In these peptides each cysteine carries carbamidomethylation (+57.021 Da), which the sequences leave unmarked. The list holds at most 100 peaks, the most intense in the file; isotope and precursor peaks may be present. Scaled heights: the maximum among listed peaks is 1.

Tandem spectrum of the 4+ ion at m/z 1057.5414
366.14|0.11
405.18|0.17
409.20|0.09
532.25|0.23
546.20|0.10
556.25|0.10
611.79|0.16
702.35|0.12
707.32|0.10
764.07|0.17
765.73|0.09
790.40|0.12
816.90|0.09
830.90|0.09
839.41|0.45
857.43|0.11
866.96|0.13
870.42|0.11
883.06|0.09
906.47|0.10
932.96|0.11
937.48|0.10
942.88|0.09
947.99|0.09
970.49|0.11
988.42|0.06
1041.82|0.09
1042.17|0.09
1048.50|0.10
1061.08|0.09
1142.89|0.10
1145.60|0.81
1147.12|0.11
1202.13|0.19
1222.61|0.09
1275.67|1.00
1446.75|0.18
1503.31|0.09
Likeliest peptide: DM(+15.99)GIVTSFQNILDNIFIPLFEATVDPDSHPQLHVFLK
Estimated probability: 60%
Other possibilities: other (prob. 40%)
Peak labels: 866.96 = y15++, 1145.60 = y20++, 764.07 = y20+++, 1202.13 = y21++ +I, 1275.67 = y22++ +F, 1446.75 = y25++ +DNI, 1503.31 = y26++ +L, 532.25 = b5

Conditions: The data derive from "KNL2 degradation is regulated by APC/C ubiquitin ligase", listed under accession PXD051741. The sample was taken from Arabidopsis thaliana. The sample: extract: IgG bead affinity purification, in-gel tryptic digest. Protein digestion was performed with trypsin. Instrument used: maXis.